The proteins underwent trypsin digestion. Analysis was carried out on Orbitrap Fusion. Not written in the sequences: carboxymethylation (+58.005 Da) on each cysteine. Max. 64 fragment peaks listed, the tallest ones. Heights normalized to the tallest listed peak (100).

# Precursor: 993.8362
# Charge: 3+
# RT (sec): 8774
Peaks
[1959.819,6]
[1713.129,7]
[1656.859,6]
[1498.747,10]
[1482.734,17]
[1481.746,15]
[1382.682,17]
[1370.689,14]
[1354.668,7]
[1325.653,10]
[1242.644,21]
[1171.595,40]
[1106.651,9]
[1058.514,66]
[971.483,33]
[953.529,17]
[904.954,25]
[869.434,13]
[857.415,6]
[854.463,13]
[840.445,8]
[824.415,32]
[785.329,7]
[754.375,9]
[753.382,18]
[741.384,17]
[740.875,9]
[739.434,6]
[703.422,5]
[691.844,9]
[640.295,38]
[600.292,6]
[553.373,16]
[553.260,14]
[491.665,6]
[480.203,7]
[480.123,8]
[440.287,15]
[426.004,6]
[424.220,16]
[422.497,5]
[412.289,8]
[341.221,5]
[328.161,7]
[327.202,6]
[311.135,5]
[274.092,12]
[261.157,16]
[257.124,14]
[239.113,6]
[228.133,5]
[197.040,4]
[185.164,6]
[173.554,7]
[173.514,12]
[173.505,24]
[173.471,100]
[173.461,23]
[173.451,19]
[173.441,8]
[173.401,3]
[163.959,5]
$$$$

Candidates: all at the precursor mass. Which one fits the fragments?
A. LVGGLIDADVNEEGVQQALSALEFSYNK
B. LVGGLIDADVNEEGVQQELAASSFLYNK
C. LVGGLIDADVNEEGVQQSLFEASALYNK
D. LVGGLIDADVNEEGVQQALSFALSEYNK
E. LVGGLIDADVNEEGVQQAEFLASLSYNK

The peptide is LVGGLIDADVNEEGVQQALSFALSEYNK (D). Matching the b and y ions to the spectrum gives 17 for A, 14 for B, 14 for C, 21 for D and 15 for E.

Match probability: 0.99
Fragment assignments: y9 at 1058.514, y10 at 1171.595, y5 at 640.295, y8 at 971.483, y7 at 824.415, y11 at 1242.644, y6 at 753.382, b10 at 953.529, b14 at 1382.682, y2 at 261.157, y3 at 424.220, b6 at 553.373, b15 at 1481.746, b5 at 440.287, y12 at 1370.689, y4 at 553.260, int(QQ) at 257.124, b9 at 854.463, y13 at 1498.747, b13 at 1325.653, y13-H2O++ at 740.875, a5 at 412.289, int(QQA) at 328.161, b8 at 739.434, b4 at 327.202, a2 at 185.164, int(GGLI) at 341.221, int(VQ) at 228.133